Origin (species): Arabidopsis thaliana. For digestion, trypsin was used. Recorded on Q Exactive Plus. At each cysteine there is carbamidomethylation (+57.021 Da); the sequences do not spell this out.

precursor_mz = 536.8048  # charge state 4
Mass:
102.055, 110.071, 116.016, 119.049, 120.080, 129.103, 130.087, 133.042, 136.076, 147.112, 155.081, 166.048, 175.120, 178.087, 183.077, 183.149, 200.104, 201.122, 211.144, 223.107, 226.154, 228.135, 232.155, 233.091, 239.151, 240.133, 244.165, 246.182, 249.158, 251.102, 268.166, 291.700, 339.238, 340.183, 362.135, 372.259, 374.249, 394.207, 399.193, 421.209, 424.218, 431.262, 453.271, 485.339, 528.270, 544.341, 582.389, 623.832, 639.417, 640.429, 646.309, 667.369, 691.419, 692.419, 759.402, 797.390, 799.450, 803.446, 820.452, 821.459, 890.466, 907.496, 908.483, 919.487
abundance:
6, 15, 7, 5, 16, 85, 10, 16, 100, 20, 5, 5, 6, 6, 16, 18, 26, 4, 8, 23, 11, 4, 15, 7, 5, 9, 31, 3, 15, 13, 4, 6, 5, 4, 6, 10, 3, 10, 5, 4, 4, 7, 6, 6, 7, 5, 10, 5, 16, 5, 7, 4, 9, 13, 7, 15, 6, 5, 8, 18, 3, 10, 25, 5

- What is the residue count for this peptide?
  The peptide is 19 residues long.

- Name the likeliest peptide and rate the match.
  AQKPLELIHTDVCGPIKPK, 99%

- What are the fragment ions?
  147.112,y1
244.165,y2
372.259,y3
485.339,y4
582.389,y5
291.700,y5^2
639.417,y6
799.450,y7
200.104,b2
667.369,b6
623.832,b11^2
129.103,y1-H2O
130.087,y1-NH3
226.154,y2-H2O
183.077,b2-NH3
268.166,internal GPI
339.238,internal KPL
340.183,internal PLE
453.271,internal PLEL
102.055,imm. E
110.071,imm. H
133.042,imm. C(cam)

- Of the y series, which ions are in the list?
  y1, y2, y3, y4, y5, y6 and y7.